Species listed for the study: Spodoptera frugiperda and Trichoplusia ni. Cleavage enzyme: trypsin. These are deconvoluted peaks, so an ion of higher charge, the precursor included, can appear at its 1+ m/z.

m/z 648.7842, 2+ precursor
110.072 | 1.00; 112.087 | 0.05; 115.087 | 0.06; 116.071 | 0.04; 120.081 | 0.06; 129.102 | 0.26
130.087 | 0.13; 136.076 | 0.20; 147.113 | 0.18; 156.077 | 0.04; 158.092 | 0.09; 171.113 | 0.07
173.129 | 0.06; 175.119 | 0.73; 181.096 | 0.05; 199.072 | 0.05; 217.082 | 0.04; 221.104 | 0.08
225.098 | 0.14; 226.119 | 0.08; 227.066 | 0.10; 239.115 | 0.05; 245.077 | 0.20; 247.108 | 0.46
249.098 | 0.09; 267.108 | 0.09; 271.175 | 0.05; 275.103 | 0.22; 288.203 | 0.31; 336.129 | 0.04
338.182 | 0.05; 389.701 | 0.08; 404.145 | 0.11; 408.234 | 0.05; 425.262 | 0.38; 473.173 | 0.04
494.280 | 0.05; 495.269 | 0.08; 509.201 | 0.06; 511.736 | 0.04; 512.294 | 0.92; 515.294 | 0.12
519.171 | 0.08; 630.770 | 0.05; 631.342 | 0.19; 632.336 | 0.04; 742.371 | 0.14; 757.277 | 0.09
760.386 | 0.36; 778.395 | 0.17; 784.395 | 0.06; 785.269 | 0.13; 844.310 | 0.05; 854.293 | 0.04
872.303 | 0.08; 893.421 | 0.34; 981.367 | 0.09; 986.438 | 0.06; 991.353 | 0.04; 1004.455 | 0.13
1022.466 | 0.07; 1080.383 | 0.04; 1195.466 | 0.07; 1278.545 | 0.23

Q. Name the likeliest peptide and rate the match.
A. [Gln->pyro-Glu]-QYEDEHSHLR (very strong, 99%)

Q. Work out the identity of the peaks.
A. {"imm(H)": 110.07, "imm(R-NH3)": 112.09, "imm(Y)": 136.08, "y1-NH3": 158.09, "y1": 175.12, "internal ED-CO": 217.08, "internal HS": 225.10, "internal ED-H2O": 227.07, "internal EH-CO": 239.12, "internal ED": 245.08, "a2": 247.11, "internal EH-H2O": 249.10, "internal EH": 267.11, "y2-NH3": 271.18, "b2": 275.10, "y2": 288.20, "internal SHL": 338.18, "y6 2+": 389.70, "b3": 404.15, "y3-NH3": 408.23, "y3": 425.26, "y4-H2O": 494.28, "y4-NH3": 495.27, "y8 2+": 511.74, "y4": 512.29, "b4": 519.17, "y5-H2O": 631.34, "a6": 757.28, "y6-H2O": 760.39, "y6": 778.40, "b6": 785.27, "a7": 844.31, "b7-H2O": 854.29, "b7": 872.30, "y7": 893.42, "b8-H2O": 991.35, "y8-H2O": 1004.46, "y8": 1022.47}